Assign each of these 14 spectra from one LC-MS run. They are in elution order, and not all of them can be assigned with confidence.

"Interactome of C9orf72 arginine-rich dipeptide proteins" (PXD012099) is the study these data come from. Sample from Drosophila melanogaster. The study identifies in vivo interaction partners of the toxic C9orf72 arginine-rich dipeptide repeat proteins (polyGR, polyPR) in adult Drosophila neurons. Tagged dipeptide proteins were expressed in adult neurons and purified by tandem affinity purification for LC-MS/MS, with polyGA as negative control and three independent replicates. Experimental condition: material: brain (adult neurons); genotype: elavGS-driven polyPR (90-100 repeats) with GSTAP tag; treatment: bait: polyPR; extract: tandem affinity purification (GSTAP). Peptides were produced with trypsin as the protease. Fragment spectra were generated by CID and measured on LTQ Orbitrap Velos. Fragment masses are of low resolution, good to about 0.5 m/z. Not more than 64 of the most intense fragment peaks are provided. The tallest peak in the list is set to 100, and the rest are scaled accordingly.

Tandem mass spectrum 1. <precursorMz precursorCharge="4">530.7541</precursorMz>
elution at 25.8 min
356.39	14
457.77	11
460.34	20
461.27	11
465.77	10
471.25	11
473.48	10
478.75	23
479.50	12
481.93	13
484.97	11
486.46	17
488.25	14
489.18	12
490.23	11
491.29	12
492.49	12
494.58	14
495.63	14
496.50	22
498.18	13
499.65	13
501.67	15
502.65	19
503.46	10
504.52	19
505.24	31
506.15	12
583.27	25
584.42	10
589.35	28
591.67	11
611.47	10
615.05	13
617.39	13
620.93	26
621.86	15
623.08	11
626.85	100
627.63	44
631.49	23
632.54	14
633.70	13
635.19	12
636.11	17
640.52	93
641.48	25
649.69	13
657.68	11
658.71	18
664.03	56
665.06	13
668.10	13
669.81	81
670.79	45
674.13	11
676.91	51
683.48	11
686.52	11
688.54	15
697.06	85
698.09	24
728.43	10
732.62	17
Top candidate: LEKD(cam)NAIDKADTC(cam)ENQAK
Reliability: very weak, 25%
Also possible: LE(cam)KDNAIDKADTC(cam)ENQAK - very weak, 25%; (cam)-LEKDNAIDKADTC(cam)ENQAK - very weak, 20%; LEK(cam)DNAIDKADTC(cam)ENQAK - very weak, 5%; something else - very weak, 25%
Localization is not certain.
Annotated peaks (best match): y4 (460.34), y5 (589.35), y16^3 or b11-18^2 (626.85), y11^2 (640.52), y17^3 (669.81), b12^2 (686.52), y12^2 (697.06), b6 (728.43), y13^2 (732.62)

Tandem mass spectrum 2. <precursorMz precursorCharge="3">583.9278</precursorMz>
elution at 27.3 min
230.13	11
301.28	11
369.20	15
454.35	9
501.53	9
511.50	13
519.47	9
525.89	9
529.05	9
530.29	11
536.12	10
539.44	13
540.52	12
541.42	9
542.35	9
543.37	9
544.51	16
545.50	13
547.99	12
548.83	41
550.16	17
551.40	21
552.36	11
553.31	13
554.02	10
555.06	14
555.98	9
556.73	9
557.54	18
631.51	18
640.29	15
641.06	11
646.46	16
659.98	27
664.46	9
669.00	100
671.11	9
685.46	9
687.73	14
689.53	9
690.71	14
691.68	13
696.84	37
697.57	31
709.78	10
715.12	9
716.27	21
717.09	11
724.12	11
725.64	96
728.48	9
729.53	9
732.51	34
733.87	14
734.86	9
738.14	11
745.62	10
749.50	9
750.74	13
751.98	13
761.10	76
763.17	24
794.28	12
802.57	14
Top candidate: DNAIDKADTC(cam)E(cam)NQAK
Reliability: very weak, 30%
Also possible: DNAIDKAD(cam)TC(cam)ENQAK - very weak, 10%; something else - weak, 60%
Localization is not certain.
Annotated peaks (best match): b2 (230.13), y7^2 (454.35), y5 (646.46), y11^2 (669.00), y12^2 (725.64), b7 (728.48), y13^2 (761.10), b14^2 (802.57)

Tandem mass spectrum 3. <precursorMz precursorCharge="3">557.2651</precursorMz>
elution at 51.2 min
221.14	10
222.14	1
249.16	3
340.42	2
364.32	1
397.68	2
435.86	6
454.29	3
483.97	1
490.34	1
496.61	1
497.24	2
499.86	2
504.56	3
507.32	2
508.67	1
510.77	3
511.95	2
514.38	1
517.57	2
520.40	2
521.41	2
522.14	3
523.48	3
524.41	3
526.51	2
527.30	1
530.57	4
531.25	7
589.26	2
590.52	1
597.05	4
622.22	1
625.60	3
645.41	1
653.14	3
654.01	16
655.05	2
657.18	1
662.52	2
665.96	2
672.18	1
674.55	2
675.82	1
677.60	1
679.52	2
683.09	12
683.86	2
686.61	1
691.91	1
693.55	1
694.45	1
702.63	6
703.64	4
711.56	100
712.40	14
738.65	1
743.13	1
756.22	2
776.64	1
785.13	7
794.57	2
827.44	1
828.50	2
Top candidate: TFDNDGLIDGDK(cam)FR
Reliability: weak, 40%
Also possible: TFDNDGLIDGD(cam)KFR - very weak, 25%; something else - very weak, 35%
Localization is not certain.
Annotated peaks (best match): a2 (221.14), b2 (249.16), y5^2 (340.42), y7^2 (454.29), y8^2 (510.77), y10^2 (597.05), y11^2 (654.01), y12^2 (711.56), y13^2 (785.13)

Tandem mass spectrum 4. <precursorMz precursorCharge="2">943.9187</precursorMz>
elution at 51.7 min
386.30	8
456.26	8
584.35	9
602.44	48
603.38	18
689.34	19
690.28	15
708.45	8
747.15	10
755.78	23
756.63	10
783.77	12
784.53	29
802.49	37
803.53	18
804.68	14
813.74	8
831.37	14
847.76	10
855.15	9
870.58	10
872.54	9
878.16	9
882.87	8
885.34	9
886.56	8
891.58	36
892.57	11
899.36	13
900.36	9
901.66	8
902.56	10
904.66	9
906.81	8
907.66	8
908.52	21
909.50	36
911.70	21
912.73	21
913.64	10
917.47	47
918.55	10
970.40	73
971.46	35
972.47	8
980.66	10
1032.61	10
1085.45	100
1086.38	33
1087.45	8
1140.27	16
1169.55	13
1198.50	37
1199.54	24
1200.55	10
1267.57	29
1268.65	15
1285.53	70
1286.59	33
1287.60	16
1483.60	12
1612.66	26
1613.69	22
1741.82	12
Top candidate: (fo)-SYSGREFDDLSPTEQK
Reliability: strong, 90%
Elemental formula: C80H119N21O32 | From protein: Calcium-transporting ATPase sarcoplasmic/endoplasmic reticulum type (SERCA, P22700) | Residues: 652-667
Annotated peaks: y3-18 (386.30), y5-18 (584.35), y5 (602.44), y5+i (603.38), y6 (689.34), b6 (708.45), y7 (802.49), y7+i (803.53), y8 (917.47), y8+i (918.55), b8 (970.40), b8+i (971.46), y9 (1032.61), b9 (1085.45), b9+i (1086.38), b10 (1198.50), b10+i (1199.54), b11-18 (1267.57), b11-18+i (1268.65), b11 (1285.53), b11+i (1286.59), b13 (1483.60), b14 (1612.66), b14+i (1613.69)

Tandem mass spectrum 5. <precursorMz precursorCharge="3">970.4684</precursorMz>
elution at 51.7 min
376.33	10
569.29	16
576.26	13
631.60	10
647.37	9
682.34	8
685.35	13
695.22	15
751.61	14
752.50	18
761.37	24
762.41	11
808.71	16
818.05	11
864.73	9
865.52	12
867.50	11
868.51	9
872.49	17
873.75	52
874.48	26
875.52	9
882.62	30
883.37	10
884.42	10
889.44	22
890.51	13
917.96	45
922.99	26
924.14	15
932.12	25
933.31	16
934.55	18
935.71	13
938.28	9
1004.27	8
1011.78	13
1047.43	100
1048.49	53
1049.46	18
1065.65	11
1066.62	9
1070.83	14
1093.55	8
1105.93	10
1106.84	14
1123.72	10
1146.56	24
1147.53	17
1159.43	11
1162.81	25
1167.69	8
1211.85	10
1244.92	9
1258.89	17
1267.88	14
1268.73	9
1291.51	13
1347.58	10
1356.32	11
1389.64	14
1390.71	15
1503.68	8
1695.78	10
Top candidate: QAEQELADAHE(cam)QLNEVSAQNASISAAK
Reliability: weak, 50%
Also possible: QAEQELADAH(cam)EQLNEVSAQNASISAAK - very weak, 20%; something else - very weak, 30%
Localization is not certain.
Annotated peaks (best match): y4 (376.33), y6 (576.26), y7 (647.37), b6-17 (682.34), y8 (761.37), y8+i (762.41), b14^2 (818.05), y9-17 (872.49), b15-18^2 or b15-17^2 (873.75), b15^2 (882.62), y9 (889.44), y9+i (890.51), b16-18^2 (922.99), b16^2 (932.12), y11 (1047.43), y11+i (1048.49), y20^2 (1070.83), b10 (1093.55), y21^2 (1105.93), y12 (1146.56), y12+i (1147.53), y22^2 (1162.81), b21^2 (1167.69), b23^2 (1267.88), y24^2 (1291.51), y14 (1389.64), b13-17 (1503.68)

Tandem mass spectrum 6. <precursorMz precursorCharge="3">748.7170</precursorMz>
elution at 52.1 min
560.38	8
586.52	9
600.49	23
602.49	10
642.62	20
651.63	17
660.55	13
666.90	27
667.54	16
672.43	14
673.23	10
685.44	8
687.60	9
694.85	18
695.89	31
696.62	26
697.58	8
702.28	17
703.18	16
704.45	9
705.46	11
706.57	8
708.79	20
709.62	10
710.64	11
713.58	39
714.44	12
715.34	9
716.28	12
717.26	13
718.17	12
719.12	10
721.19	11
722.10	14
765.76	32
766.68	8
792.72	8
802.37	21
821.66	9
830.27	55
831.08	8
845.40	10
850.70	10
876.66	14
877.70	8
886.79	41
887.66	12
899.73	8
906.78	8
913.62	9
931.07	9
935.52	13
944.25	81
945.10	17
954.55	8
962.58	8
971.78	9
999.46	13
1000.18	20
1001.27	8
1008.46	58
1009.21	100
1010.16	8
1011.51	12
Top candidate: DIEDLELNVQKAE(cam)QDKATK
Reliability: weak, 45%
Also possible: DIEDLELNVQKAEQD(cam)KATK - very weak, 15%; DIEDLELNVQK(cam)AEQDKATK - very weak, 5%; something else - very weak, 35%
Localization is not certain.
Annotated peaks (best match): y10^2 (602.49), y13^2 (765.76), y14^2 (830.27), y15^2 (886.79), b15^2 (899.73), y16^2 (944.25), b16-18^2 (954.55), y17^2 (1008.46)

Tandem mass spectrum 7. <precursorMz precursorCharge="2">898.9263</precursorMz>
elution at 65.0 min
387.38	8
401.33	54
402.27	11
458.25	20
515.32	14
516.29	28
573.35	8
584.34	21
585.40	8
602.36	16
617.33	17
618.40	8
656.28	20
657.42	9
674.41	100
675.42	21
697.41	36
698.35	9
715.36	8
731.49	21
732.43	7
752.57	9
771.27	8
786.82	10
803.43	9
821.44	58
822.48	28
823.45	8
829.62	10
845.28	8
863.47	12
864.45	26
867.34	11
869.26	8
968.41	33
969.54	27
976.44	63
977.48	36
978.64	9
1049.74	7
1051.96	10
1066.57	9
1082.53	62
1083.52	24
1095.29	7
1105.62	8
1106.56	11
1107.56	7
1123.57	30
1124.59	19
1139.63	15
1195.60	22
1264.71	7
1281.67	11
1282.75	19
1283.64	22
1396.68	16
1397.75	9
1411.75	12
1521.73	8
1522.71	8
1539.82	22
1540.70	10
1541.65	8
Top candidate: (cam)-TVEQSLNFFGTDPER
Reliability: moderate, 70%
Also possible: something else - very weak, 30%
Annotated peaks: b3 (387.38), y3 (401.33), y3+i (402.27), b4 (515.32), y4 (516.29), b5-18 (584.34), b5-18+i (585.40), b5 (602.36), y5 (617.33), y5+i (618.40), y6-18 (656.28), y6-18+i (657.42), y6 (674.41), y6+i (675.42), b6-18 (697.41), b6 (715.36), y7-18 (803.43), y7 (821.44), y7+i (822.48), y8 (968.41), b8 (976.44), b8+i (977.48), y9 (1082.53), y9+i (1083.52), b9-18 (1105.62), b9-17 (1106.56), b9-17+i (1107.56), b9 (1123.57), b9+i (1124.59), y10 (1195.60), b11 (1281.67), y11 (1282.75), b12 (1396.68), b12+i (1397.75), y13-18 (1521.73), y13-17 (1522.71), y13 (1539.82), y13+i (1540.70)

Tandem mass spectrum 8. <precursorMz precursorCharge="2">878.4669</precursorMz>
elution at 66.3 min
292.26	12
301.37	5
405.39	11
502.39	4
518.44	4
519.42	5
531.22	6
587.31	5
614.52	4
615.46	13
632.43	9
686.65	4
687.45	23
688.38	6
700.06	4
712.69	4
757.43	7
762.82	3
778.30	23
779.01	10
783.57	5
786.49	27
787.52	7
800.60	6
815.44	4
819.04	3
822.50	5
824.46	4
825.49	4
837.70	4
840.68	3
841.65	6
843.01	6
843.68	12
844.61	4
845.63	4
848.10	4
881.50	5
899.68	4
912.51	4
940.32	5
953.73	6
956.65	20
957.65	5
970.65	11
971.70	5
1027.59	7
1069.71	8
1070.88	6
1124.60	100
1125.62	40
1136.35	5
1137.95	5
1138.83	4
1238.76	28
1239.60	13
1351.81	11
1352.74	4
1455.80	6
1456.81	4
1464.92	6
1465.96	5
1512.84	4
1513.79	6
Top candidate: YQILNPAGIVGVD(cam)DPK
Reliability: very weak, 35%
Also possible: YQILNPAGIVGVDD(cam)PK - very weak, 35%; something else - very weak, 30%
Localization is not certain.
Annotated peaks (best match): b2 (292.26), b3 (405.39), b4 (518.44), y4 (531.22), b5-18 (614.52), b5-17 (615.46), b5 (632.43), y6 (687.45), y6+i (688.38), b7-17 (783.57), y7 (786.49), y7+i (787.52), b7 (800.60), b8-17 (840.68), y8-18 (881.50), y8 (899.68), b9-17 (953.73), y9 (956.65), y9+i (957.65), b9 (970.65), b9+i (971.70), y10 (1027.59), b10 (1069.71), b10+i (1070.88), y11 (1124.60), y11+i (1125.62), y12 (1238.76), y12+i (1239.60), y13 (1351.81), y13+i (1352.74), y14 (1464.92), y14+i (1465.96), b14 (1512.84)

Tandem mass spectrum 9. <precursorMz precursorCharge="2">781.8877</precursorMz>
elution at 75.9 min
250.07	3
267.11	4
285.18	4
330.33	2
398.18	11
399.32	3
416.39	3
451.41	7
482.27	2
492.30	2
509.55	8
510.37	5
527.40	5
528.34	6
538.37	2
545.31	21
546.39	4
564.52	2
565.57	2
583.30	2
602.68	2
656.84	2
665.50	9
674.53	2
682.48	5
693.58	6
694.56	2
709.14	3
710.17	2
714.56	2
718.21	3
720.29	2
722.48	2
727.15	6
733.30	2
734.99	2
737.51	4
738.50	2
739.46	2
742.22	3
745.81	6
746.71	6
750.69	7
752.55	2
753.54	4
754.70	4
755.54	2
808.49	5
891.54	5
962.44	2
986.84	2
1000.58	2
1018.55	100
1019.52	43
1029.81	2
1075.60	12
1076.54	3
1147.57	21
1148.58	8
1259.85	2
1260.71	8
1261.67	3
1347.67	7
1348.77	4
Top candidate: (cam)-ASSLEPLDELFER
Reliability: weak, 55%
Also possible: something else - weak, 45%
Annotated peaks: b3-18 (285.18), b4-18 (398.18), b4-18+i (399.32), b4 (416.39), y3 (451.41), b5-18 (527.40), b5 (545.31), y11-18^2 (665.50), y11^2 (674.53), b7-18 (737.51), b7-18+i (738.50), y6 (808.49), y8-18 (1000.58), y8 (1018.55), y8+i (1019.52), y9 (1147.57), y9+i (1148.58), y10 (1260.71), y10+i (1261.67), y11 (1347.67), y11+i (1348.77)

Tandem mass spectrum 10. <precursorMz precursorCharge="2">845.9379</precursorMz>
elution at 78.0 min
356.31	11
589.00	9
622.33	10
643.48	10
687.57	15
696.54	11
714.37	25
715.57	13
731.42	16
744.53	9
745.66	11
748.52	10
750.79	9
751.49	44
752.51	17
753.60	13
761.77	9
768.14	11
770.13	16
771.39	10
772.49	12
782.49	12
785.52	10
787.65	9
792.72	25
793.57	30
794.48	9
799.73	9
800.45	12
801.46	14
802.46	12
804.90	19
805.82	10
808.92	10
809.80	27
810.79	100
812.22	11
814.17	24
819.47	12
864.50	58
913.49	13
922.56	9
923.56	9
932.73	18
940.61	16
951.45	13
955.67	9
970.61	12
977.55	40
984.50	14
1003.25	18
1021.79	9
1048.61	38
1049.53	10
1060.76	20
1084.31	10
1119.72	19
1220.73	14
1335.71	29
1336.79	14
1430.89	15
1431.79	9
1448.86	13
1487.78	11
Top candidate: NQIDTAALIE(cam)M(ox)LTGK
Reliability: weak, 50%
Also possible: NQIDTAALIEM(ox)LTGK(cam) - very weak, 5%; something else - weak, 45%
Localization is not certain.
Annotated peaks (best match): b3 (356.31), b6 (643.48), b7 (714.37), b7+i (715.57), y6 (751.49), y6+i (752.51), y7 (864.50), b9-18 (922.56), b9-17 (923.56), b9 (940.61), y8 (977.55), y9 (1048.61), y9+i (1049.53), y10 (1119.72), y11 (1220.73), y12 (1335.71), y12+i (1336.79), y13 (1448.86), b13 (1487.78)

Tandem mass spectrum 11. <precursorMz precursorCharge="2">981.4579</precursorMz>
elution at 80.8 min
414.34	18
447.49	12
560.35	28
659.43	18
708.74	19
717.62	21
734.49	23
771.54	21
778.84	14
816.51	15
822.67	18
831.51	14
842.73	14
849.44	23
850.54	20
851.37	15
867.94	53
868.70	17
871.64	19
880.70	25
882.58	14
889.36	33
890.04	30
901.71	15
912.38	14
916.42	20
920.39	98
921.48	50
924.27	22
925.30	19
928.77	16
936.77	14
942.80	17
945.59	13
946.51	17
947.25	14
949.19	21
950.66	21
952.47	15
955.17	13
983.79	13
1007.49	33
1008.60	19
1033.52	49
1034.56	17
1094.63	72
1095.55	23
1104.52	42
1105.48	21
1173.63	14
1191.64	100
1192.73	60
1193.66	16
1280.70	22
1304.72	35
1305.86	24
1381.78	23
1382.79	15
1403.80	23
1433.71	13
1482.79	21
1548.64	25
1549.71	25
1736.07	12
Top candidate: NLWDEISAIADD(cam)DKDGK
Reliability: very weak, 35%
Also possible: NLWDEISAIADDD(cam)KDGK - very weak, 25%; NLWDEISAIADDDKD(cam)GK - very weak, 5%; NLWDEISAIAD(cam)DDKDGK - very weak, 5%; something else - very weak, 30%
Localization is not certain.
Annotated peaks (best match): b3 (414.34), y13^2 (717.62), y6 (734.49), b6 (771.54), b14^2 (822.67), y7 (849.44), y15^2 (867.94), b8-17 (912.38), y8 (920.39), y8+i (921.48), y9 (1033.52), y9+i (1034.56), y10 (1104.52), y10+i (1105.48), y11-18 (1173.63), y11 (1191.64), y11+i (1192.73), y12 (1304.72), y12+i (1305.86), y13 (1433.71), y14 (1548.64), y14+i (1549.71)

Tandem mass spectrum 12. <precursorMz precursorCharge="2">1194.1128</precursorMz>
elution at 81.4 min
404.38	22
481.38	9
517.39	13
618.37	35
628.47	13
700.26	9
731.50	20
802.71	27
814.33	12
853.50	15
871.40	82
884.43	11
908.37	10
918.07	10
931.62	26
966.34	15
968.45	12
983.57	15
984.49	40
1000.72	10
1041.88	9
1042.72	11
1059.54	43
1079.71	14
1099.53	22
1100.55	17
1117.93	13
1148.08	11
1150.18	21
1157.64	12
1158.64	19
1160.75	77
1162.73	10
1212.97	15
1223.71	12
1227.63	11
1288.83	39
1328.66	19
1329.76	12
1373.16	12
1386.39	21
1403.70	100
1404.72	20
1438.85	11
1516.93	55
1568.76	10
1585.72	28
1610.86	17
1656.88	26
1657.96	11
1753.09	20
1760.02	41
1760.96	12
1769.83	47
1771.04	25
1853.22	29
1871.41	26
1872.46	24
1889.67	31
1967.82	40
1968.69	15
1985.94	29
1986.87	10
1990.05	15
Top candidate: (cam)-IQTVENELDQTQEALTLVTGK
Reliability: weak, 50%
Also possible: IQTVE(cam)NELDQTQEALTLVTGK - very weak, 15%; something else - very weak, 35%
Localization is not certain.
Annotated peaks (best match): y4 (404.38), b4-18 (481.38), y5 (517.39), y6 (618.37), b5 (628.47), y7 (731.50), y8 (802.71), b7-18 (853.50), b7 (871.40), y9 (931.62), b8-18 (966.34), b8 (984.49), y10-17 (1042.72), y10 (1059.54), b9 (1099.53), b9+i (1100.55), y11 (1160.75), b10 (1227.63), y12 (1288.83), b11 (1328.66), b11+i (1329.76), y13 (1403.70), y13+i (1404.72), b12-18 (1438.85), y14 (1516.93), b13-17 (1568.76), b13 (1585.72), b14 (1656.88), b14+i (1657.96), y16 (1760.02), y16+i (1760.96), b15 (1769.83)

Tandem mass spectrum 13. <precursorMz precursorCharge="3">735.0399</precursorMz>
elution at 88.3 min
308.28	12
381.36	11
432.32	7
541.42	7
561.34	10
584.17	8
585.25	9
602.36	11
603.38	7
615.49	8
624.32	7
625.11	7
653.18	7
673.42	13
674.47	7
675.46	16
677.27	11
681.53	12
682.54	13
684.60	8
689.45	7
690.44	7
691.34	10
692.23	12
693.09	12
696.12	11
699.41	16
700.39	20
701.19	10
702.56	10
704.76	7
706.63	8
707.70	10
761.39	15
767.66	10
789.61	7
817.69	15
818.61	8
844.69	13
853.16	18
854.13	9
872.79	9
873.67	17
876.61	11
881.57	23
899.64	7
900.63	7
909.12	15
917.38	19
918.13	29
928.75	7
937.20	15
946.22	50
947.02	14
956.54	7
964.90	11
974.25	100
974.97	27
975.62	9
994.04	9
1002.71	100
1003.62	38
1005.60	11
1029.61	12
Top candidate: unassigned

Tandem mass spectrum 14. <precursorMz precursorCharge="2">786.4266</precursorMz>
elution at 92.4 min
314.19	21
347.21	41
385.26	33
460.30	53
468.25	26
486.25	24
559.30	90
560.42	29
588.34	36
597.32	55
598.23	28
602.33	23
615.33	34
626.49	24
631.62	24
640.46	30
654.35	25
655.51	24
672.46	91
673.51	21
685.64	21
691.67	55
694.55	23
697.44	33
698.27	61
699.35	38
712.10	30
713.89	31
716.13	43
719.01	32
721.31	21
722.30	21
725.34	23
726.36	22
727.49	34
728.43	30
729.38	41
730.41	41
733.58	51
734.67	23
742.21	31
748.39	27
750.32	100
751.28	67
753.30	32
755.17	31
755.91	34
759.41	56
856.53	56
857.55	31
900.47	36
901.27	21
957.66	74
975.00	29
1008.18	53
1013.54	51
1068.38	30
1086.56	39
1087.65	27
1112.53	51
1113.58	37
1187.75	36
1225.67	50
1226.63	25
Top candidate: (fo)-VGEATETALIVLAEK
Reliability: strong, 85%
Also possible: something else - very weak, 15%
Elemental formula: C69H118N16O25 | From protein: Calcium-transporting ATPase sarcoplasmic/endoplasmic reticulum type (SERCA, P22700) | Residues: 437-451
Annotated peaks: b3 (314.19), y3 (347.21), b4 (385.26), y4 (460.30), b5-18 (468.25), b5 (486.25), y5 (559.30), y5+i (560.42), b6 (615.33), y6-18 (654.35), y6 (672.46), y6+i (673.51), y13-18^2 (685.64), y13^2 (694.55), y8 (856.53), y8+i (857.55), b9 (900.47), y9 (957.66), b10 (1013.54), y10 (1086.56), y10+i (1087.65), b11 (1112.53), b11+i (1113.58), y11 (1187.75), b12 (1225.67), b12+i (1226.63)